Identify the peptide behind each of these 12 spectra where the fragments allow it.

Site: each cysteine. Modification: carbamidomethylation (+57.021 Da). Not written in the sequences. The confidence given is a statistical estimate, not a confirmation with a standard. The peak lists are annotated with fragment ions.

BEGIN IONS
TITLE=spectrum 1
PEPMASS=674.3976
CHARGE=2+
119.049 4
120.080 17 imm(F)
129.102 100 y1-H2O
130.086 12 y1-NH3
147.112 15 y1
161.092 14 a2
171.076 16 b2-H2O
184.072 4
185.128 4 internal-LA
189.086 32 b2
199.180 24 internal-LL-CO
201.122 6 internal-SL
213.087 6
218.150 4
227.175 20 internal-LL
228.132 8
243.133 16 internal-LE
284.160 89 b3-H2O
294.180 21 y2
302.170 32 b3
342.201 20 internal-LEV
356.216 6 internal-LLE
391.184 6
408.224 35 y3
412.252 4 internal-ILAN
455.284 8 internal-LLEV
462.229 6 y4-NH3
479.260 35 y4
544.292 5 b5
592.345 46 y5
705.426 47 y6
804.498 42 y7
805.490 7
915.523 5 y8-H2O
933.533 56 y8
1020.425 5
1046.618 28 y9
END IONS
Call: TSLLEVILANFK
Certainty: 99%
Modified residues: none; Error: -0.2 ppm; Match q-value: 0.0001; Precursor neutral mass: 1346.781 Da

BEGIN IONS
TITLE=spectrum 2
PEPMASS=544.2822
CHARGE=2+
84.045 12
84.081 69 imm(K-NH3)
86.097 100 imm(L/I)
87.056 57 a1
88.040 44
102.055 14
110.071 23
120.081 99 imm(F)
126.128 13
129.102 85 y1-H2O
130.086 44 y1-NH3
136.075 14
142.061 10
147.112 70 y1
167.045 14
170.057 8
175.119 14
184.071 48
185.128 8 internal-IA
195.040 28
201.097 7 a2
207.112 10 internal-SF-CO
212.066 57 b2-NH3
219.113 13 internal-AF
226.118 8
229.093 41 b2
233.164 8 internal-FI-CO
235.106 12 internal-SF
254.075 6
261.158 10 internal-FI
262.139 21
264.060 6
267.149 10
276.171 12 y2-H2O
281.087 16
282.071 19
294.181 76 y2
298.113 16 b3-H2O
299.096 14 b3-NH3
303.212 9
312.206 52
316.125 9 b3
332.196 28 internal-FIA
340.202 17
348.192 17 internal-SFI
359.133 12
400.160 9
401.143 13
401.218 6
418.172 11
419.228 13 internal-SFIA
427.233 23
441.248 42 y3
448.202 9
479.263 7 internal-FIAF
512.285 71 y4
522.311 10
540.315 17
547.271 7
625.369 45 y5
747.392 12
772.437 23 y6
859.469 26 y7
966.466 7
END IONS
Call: NNSFIAFFK
Certainty: 99%
Modified residues: none; Error: +0.0 ppm; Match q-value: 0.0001; Precursor neutral mass: 1086.550 Da

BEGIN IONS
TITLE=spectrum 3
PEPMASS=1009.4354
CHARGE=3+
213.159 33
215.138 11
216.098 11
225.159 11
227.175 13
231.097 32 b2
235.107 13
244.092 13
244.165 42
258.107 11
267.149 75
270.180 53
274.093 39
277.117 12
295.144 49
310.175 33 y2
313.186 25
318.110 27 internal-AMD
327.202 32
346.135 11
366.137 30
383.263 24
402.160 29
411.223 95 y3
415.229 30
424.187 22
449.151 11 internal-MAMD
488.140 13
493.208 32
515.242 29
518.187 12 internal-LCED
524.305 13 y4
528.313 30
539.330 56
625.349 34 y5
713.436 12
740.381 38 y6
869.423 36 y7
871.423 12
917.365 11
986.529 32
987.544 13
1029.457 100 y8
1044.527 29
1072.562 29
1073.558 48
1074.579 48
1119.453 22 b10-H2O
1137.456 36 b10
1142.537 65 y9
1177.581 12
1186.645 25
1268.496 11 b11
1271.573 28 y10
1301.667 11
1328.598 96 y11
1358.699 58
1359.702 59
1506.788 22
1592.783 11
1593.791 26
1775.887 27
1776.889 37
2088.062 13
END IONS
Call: TEDGVNM[+15.9949]CTLMAMDLGELCEDTITYK
Certainty: 50%
Not ruled out: TEDGVNM[+15.9949]CTLMAMDLGELCEDTLTYK 50%
Leucine and isoleucine cannot be told apart here.
Precursor neutral mass: 3025.284 Da

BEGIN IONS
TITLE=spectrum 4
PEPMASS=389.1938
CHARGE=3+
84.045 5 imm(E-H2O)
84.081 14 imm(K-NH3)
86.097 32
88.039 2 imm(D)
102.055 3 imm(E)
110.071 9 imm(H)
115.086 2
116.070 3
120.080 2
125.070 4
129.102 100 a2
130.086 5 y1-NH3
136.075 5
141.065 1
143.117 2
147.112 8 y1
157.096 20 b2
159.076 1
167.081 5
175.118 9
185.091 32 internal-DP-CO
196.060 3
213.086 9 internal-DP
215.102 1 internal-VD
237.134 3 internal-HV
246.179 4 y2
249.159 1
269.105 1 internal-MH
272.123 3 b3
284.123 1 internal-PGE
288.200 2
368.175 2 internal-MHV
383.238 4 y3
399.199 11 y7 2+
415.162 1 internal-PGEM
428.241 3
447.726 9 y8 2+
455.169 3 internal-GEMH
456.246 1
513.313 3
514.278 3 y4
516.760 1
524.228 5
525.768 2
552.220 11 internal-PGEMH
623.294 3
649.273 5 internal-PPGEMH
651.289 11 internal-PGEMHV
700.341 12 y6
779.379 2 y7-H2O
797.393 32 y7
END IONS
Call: GVDPPGEMHVK
Certainty: 99%
Modified residues: none; Error: -0.1 ppm; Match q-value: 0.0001; Precursor neutral mass: 1164.560 Da

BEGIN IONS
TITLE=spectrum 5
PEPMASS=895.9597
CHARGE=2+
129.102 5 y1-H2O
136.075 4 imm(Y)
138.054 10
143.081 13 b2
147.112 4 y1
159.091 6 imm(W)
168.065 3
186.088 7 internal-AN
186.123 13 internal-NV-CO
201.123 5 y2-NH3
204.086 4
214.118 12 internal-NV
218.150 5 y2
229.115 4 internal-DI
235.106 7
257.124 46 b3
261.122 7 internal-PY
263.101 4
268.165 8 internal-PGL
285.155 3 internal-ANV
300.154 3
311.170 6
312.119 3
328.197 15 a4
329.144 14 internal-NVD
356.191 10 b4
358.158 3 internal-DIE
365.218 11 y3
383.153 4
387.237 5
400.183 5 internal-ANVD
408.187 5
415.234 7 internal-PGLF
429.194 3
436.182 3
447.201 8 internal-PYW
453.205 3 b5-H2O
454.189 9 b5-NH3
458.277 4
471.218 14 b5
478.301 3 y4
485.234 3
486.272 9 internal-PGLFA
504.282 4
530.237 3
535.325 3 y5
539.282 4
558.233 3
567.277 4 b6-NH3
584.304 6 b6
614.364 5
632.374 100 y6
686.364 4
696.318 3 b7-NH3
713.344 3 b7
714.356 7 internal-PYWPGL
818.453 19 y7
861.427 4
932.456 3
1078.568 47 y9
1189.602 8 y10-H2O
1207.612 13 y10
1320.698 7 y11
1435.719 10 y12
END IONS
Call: AANVDIEPYWPGLFAK
Certainty: 99%
Modified residues: none; Error: +0.5 ppm; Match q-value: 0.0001; Precursor neutral mass: 1789.905 Da

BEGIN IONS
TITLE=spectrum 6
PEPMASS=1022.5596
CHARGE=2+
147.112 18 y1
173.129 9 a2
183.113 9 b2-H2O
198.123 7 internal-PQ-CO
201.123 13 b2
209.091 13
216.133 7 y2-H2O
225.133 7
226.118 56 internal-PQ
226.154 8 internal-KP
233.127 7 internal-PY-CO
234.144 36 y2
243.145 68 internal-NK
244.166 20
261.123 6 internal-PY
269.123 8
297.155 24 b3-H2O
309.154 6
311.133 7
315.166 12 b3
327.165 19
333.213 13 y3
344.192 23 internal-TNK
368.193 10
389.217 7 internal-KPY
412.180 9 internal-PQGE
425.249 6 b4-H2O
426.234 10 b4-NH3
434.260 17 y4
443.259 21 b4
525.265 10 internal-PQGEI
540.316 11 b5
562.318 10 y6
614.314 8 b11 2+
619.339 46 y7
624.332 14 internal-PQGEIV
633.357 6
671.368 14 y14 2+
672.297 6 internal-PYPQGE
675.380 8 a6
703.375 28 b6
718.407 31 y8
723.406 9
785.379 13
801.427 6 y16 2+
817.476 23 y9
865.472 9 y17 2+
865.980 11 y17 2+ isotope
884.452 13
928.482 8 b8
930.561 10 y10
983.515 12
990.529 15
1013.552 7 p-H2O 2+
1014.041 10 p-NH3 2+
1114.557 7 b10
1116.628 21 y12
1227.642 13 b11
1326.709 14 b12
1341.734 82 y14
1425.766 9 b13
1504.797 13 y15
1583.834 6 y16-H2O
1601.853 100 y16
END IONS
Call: VTNKPYPQGEIVVGGATVSK
Certainty: 99%
Modified residues: none; Error: +2.2 ppm; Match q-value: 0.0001; Precursor neutral mass: 2043.105 Da

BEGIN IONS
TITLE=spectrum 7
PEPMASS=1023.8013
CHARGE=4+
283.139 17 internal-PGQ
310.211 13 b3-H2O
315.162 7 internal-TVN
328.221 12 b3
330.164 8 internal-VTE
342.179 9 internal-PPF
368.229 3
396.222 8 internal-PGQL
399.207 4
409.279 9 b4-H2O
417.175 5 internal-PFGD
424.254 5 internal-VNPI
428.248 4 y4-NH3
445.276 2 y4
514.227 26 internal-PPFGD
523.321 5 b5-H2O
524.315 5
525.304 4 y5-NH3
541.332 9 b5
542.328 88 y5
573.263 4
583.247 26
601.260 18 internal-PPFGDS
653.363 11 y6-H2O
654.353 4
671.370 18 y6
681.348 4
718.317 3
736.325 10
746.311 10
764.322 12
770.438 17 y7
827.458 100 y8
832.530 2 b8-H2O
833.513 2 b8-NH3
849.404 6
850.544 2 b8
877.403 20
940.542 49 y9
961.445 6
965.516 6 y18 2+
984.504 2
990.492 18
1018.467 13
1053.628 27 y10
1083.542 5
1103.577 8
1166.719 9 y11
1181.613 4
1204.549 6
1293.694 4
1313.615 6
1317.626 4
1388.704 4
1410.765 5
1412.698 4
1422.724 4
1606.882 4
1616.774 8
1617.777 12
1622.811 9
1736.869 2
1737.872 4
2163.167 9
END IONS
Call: LITVNPIVTEKDSPVNIEAEPPFGDSYIIIGVEPGQLK
Certainty: 90%
Modified residues: none; Error: +1.0 ppm; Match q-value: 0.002; Precursor neutral mass: 4091.176 Da

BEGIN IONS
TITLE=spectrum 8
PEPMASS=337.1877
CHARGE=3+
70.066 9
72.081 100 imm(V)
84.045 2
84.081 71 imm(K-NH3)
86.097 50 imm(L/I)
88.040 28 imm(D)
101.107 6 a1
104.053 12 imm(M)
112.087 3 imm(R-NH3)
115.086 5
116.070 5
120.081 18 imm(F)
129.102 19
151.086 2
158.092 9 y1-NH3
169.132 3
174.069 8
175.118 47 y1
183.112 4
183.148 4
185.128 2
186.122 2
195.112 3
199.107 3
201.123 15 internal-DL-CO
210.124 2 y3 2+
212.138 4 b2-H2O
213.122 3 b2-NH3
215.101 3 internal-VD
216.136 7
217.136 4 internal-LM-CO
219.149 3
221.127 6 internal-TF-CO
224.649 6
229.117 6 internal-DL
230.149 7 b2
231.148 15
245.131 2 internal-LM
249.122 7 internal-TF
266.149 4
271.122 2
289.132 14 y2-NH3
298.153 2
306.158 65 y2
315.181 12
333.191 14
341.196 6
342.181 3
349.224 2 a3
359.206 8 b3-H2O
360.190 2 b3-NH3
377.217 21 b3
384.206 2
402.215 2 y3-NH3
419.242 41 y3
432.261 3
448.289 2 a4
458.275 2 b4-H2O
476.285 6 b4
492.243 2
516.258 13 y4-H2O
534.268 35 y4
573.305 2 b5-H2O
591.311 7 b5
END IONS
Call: KTFVDLMR
Certainty: 99%
Modified residues: none; Error: -1.4 ppm; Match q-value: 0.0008; Precursor neutral mass: 1008.541 Da

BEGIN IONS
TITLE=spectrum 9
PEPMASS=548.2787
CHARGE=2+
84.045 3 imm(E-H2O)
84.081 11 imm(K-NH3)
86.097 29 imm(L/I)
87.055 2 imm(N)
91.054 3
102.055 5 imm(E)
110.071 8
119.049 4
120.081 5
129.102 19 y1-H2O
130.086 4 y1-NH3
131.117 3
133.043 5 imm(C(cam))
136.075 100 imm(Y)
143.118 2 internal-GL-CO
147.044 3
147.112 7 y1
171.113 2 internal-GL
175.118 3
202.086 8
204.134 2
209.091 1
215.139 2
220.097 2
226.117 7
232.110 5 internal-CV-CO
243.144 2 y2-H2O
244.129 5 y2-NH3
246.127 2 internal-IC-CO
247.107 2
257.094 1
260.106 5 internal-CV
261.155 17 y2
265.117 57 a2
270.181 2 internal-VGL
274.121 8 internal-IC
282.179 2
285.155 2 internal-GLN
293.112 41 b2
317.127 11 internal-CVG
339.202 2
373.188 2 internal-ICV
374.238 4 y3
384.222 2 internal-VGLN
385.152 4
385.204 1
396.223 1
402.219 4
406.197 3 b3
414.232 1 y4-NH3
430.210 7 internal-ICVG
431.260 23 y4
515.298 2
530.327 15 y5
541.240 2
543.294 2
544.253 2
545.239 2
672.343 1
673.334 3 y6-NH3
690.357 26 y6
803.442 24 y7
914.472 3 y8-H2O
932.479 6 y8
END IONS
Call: YEICVGLNK
Certainty: 99%
Modified residues: only the fixed ones; Error: -0.2 ppm; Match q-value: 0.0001; Precursor neutral mass: 1094.543 Da

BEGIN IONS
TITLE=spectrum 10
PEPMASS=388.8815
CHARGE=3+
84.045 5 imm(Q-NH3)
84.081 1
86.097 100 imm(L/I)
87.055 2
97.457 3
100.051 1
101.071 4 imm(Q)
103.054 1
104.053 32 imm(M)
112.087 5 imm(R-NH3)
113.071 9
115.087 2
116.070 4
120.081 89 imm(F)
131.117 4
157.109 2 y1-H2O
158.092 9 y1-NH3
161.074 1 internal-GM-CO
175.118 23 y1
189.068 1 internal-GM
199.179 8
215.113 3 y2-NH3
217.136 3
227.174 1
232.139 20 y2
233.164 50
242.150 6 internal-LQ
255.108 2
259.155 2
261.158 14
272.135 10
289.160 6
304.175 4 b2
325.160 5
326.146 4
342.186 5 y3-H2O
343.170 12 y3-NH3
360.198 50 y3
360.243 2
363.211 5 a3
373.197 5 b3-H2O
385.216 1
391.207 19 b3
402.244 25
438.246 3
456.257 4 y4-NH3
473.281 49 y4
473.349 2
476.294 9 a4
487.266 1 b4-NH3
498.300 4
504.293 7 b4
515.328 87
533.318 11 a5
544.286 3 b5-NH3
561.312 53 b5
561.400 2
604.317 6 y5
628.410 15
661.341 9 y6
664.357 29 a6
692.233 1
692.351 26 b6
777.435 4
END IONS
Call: RFSLGMLQGR
Certainty: 99%
Modified residues: none; Error: -0.6 ppm; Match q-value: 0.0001; Precursor neutral mass: 1163.623 Da

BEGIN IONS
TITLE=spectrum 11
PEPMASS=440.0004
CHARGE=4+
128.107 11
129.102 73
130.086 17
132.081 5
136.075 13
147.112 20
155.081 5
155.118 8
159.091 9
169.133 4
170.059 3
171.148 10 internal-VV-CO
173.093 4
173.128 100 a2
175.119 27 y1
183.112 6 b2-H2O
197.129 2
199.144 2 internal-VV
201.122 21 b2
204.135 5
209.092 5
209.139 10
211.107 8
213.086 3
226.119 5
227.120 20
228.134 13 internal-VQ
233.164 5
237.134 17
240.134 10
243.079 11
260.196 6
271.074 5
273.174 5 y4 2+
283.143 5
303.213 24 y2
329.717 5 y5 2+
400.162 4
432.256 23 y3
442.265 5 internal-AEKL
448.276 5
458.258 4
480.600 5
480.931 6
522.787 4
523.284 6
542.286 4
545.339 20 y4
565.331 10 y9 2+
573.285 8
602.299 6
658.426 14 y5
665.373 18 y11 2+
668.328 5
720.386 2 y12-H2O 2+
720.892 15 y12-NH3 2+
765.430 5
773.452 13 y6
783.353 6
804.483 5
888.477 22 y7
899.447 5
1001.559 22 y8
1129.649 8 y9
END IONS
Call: TVVQAEKLDDLLEKR
Certainty: 99%
Modified residues: none; Error: -0.3 ppm; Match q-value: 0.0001; Precursor neutral mass: 1755.972 Da

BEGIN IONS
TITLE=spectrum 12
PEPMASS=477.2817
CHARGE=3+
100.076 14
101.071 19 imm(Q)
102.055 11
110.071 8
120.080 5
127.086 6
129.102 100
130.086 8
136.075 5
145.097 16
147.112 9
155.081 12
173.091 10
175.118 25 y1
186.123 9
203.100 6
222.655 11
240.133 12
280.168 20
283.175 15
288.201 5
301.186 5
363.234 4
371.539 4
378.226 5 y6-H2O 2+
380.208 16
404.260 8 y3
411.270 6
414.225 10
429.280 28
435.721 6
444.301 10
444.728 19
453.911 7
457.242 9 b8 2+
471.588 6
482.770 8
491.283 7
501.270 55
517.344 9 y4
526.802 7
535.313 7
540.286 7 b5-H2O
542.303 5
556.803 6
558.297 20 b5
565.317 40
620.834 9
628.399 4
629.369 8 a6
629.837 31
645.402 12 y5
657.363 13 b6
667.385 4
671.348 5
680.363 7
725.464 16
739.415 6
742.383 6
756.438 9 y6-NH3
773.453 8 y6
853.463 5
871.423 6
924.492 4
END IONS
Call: NRVSTVQQLTKR
Certainty: 99%
Modified residues: none; Error: +5.0 ppm; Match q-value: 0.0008; Precursor neutral mass: 1428.823 Da

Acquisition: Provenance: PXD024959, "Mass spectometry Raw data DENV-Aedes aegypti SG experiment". The study covers Aedes aegypti and Dengue virus. Protein digestion was performed with trypsin.